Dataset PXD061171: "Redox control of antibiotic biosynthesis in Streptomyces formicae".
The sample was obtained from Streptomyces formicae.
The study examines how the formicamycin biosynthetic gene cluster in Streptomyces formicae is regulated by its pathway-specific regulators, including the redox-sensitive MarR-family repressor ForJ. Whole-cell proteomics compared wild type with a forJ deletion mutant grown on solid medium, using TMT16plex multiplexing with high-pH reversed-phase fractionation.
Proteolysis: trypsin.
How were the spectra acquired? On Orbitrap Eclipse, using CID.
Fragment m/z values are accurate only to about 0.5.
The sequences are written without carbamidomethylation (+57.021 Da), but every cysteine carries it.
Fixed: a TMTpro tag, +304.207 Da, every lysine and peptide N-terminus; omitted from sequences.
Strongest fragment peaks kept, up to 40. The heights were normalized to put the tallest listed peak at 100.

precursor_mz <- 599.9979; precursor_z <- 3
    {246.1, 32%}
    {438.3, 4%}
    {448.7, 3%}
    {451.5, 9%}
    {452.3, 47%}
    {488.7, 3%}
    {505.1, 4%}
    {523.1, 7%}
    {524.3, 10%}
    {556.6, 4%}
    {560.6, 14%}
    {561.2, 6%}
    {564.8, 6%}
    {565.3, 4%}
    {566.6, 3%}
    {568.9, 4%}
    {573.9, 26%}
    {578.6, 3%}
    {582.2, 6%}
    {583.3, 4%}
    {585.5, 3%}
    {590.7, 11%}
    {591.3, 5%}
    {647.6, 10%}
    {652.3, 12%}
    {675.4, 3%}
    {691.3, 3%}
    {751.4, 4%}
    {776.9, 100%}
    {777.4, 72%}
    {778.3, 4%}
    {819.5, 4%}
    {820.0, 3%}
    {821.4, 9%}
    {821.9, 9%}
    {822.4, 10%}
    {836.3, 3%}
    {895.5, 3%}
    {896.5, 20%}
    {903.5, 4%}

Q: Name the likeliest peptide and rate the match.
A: RDTVVTAVFSGDAR - 0.99

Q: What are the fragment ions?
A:
mz,ion
246.1,y2
438.3,b5++
505.1,y5
524.3,b7++
573.9,b8++
647.6,b9++
652.3,y6
751.4,y7
776.9,b12++
822.4,y8

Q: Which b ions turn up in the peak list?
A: b5, b7, b8, b9 and b12.